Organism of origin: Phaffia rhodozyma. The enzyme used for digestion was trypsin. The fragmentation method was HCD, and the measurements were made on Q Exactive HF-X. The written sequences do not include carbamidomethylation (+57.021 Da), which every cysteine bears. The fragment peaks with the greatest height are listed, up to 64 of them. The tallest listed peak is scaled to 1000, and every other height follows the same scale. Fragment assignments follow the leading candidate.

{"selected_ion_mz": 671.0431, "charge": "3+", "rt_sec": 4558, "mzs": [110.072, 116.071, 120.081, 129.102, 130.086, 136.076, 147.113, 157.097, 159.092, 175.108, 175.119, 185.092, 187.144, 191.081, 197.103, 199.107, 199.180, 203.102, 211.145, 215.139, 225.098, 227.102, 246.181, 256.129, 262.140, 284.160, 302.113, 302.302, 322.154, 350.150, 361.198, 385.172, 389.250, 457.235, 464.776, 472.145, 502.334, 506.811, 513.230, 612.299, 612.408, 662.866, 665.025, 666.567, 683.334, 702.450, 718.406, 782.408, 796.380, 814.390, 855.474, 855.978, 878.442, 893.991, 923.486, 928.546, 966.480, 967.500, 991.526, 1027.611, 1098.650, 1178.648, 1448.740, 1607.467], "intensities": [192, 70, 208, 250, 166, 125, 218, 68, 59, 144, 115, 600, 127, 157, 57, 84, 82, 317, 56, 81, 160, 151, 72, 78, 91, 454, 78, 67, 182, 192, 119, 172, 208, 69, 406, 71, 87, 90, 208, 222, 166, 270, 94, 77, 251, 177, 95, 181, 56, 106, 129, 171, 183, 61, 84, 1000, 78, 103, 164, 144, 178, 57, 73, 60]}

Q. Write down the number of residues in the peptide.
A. Residues: 18.

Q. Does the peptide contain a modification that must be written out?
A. Yes. Present: a diglycine remnant of ubiquitin on K17.

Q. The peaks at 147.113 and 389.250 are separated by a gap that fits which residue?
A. It works out to 242.137, which fits lysine (K) with a diglycine remnant of ubiquitin (residue mass 242.138).

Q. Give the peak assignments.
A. y1 +K = 147.113; y2 +K[GG] = 389.250; y3 +L = 502.334; y5 +SL = 702.450; y7 +PE = 928.546; y7++ = 464.776; y8 +V = 1027.611; y9 +A = 1098.650; y15++ = 855.474; b2 +TT = 203.102; b8 = 814.390; y1-H2O = 129.102; y1-NH3 = 130.086; b2-H2O = 185.092; b3-H2O = 284.160; b8-H2O = 796.380; b10-H2O = 966.480; a2 = 175.108; int(PE-CO) = 199.107; int(PE) = 227.102; int(PSA) = 256.129; int(PSAE) = 385.172; int(PSAEQ) = 513.230; int(PSAEQV) = 612.299; y15++ isotope = 855.978

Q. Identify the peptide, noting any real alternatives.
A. TTVPSAEQVAVPESLLK[GG]K (99%)

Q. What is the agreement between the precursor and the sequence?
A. We calculate m/z 671.0405, so the error is +3.8 ppm.